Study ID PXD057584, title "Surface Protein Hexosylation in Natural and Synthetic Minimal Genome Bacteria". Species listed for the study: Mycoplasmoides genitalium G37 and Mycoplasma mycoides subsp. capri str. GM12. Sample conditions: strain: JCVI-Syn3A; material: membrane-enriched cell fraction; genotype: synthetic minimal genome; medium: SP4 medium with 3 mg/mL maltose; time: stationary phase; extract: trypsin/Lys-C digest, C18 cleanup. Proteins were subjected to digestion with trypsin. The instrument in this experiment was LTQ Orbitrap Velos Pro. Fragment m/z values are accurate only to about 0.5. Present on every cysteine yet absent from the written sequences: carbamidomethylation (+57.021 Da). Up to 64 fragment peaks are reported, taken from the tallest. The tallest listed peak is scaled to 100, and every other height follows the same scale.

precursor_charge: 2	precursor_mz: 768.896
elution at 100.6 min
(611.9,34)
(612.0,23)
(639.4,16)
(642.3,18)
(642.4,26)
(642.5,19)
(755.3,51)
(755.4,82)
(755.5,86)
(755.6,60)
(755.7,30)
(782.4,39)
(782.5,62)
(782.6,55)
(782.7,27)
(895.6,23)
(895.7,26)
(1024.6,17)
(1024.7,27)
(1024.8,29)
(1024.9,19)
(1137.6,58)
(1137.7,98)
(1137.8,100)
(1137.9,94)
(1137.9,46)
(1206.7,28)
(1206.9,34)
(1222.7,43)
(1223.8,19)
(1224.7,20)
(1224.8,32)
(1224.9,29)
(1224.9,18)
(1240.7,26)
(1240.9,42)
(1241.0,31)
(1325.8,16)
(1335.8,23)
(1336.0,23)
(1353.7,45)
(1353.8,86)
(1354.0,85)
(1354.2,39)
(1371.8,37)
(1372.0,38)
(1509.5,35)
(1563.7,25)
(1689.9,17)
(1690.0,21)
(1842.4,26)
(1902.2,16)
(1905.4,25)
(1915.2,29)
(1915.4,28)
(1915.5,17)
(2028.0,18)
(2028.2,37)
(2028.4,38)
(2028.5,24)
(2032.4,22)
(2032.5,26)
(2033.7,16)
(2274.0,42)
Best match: FHQTQLPTAISFF - 0.90
PTMs: none
Backbone bonds with an ion: 6 of 12
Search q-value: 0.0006
Measured neutral mass: 1535.777 Da
Order not fixed by the main ion series: F1-Q5, P7-A9
Peak identities: 642.4 [b5], 755.5 [b6], 782.5 [y7], 895.7 [y8], 1024.8 [b9], 1137.8 [b10], 1206.7 [b11-H2O], 1224.8 [b11], 1353.8 [b12-H2O], 1372.0 [b12]